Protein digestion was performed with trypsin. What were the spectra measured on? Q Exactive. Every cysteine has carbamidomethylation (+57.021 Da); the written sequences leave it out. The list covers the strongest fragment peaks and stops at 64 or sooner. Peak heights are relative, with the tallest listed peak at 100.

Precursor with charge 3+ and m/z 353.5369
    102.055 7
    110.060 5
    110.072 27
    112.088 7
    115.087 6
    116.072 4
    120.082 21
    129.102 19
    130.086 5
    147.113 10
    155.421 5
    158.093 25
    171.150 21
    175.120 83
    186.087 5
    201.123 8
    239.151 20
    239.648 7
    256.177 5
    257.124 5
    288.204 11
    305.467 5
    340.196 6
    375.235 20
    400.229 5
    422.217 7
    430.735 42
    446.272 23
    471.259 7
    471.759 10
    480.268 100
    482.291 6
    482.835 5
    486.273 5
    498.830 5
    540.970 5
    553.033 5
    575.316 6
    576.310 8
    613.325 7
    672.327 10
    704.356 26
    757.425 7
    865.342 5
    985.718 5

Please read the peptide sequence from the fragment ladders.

At charge 3+, a precursor m/z of 353.5369 gives a neutral mass of 1057.589 Da.

y ladder as read from the C-terminus, with water plus a proton (19.018) as the base:
y1 175.120: +156.102 = R
y2 288.204: +113.084 = L/I
y3 375.235: +87.031 = S
y4 446.272: +71.037 = A
y5 575.316: +129.044 = E
y6 704.356: +129.040 = E
Final y -> MH+: 354.24 = an unread stretch

Partial sequence: [354.24 Da]EEASLR. Any L could be I.

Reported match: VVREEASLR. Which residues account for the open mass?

The gap of 354.24 is VVR, calculated 354.238.
The peptide's calculated mass is 1057.588 Da.

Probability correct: 99%
Assigned peaks:
y1 175.120
y2 288.204
y3 375.235
y4 446.272
y5 575.316
y6 704.356
y7^2 430.735
y8^2 480.268
b5 613.325
y1-NH3 158.093
y7-NH3^2 422.217
y8-H2O^2 471.259
y8-NH3^2 471.759
a2 171.150
internal-SL 201.123
internal-VR 256.177
E immonium 102.055
R-NH3 immonium 112.088